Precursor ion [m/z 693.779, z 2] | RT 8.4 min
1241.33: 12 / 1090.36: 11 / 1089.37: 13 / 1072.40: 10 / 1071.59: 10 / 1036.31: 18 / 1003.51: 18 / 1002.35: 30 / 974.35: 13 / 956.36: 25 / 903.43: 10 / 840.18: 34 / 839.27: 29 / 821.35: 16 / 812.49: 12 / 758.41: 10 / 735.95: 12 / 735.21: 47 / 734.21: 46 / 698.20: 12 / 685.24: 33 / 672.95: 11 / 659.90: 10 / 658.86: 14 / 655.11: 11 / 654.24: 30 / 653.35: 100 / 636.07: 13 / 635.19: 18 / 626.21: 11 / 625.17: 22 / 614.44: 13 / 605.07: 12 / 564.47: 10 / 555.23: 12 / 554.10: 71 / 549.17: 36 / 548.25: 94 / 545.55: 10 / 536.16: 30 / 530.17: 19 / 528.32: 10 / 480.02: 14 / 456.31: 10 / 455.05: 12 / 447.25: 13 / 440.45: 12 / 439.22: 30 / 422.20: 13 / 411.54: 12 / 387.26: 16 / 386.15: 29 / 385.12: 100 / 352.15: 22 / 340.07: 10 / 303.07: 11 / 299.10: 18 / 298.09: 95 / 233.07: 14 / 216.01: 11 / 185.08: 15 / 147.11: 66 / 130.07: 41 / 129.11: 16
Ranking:
#1 VDHSDVGEYSC[Trioxidation]K	fairly high, 90%
Mods: trioxidation on C11
Formula: C55H83N15O25S
Theoretical neutral mass: 1385.5405 Da
Explained intensity: 64%
Bond coverage: 8 of 11
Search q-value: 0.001
From protein: Titin (TTN, Q8WZ42)
Location: 8009-8020
Species: Homo sapiens
Peak annotations: 129.11 y1-H2O, 130.07 y1-NH3, 147.11 y1, 298.09 y2, 352.15 b3, 385.12 y3, 386.15 y3 isotope, 439.22 b4, 530.17 y4-H2O, 536.16 b5-H2O, 548.25 y4, 549.17 y4 isotope, 554.10 b5, 555.23 b5 isotope, 635.19 b6-H2O or y11-H2O 2+, 653.35 b6, 654.24 b6 isotope, 685.24 precursor-H2O 2+, 734.21 y6, 821.35 b8-H2O, 839.27 b8, 1002.35 b9, 1003.51 b9 isotope, 1089.37 b10

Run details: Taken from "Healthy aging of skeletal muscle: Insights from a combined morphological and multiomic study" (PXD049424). The sample derives from Homo sapiens. Proteins were cut into peptides with trypsin. Measured on Orbitrap Fusion Lumos (HCD). Fragment masses are of low resolution, good to about 0.5 m/z.